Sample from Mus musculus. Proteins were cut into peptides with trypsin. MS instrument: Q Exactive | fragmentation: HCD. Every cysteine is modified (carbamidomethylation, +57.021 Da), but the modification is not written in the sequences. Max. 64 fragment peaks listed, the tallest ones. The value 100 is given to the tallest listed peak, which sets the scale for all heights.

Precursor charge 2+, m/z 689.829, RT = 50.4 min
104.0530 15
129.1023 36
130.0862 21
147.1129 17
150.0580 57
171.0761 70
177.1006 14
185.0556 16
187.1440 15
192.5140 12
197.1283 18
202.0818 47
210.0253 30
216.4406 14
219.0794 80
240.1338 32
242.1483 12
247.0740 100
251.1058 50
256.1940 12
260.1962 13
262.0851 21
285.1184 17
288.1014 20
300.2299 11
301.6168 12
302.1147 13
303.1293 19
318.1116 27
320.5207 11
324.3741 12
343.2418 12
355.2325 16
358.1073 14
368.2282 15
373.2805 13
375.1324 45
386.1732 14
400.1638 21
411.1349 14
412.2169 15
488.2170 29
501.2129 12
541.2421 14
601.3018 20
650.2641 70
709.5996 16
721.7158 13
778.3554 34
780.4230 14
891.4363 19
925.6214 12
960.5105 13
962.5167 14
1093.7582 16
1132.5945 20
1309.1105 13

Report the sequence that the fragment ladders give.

The precursor appears at m/z 689.829 with charge 2+; its neutral mass is 1377.643 Da.

In the y series, reading runs from the C-terminus and begins at water plus a proton (19.018):
y1 150.0580: +131.0402 = M
y2 251.1058: +101.0478 = T
y3 411.1349: +160.0291 = C(+57.02)
y? 650.2641: +239.1292 = an unread stretch
y? 778.3554: +128.0913 = K
y? 891.4363: +113.0809 = L/I
y? 1132.5945: +241.1582 = a mass that would fit L/I + Q
Spacing between the final y ion and MH+: 246.06 = a mass that would fit D + M

b series, N-terminal residue first, counted from a proton (1.007):
b2 247.0740: +246.0667 = a mass that would fit D + M
b3 318.1116: +71.0376 = A
b4 375.1324: +57.0208 = G
b5 488.2170: +113.0846 = L/I
b6 601.3018: +113.0848 = L/I

That gives <246.0667>AGLLK<239.1292>CTM; these steps do not settle the rest. Any L could be I.

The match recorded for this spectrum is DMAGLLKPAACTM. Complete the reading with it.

246.0667 = DM (calculated 246.067)
239.1292 = PAA (calculated 239.127)
Its calculated mass is 1377.645 Da, and the precursor gives 1377.643.

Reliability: high, 99%
Fragment ions: 104.0530 -> imm M, 150.0580 -> y1, 219.0794 -> a2, 240.1338 -> int(PAA), 242.1483 -> int(AGL), 247.0740 -> b2, 251.1058 -> y2, 262.0851 -> int(CT), 318.1116 -> b3, 355.2325 -> int(AGLL), 368.2282 -> int(KPAA), 375.1324 -> b4, 400.1638 -> int(PAAC), 411.1349 -> y3, 488.2170 -> b5, 501.2129 -> int(PAACT), 601.3018 -> b6, 650.2641 -> y6, 778.3554 -> y7, 891.4363 -> y8, 1132.5945 -> y11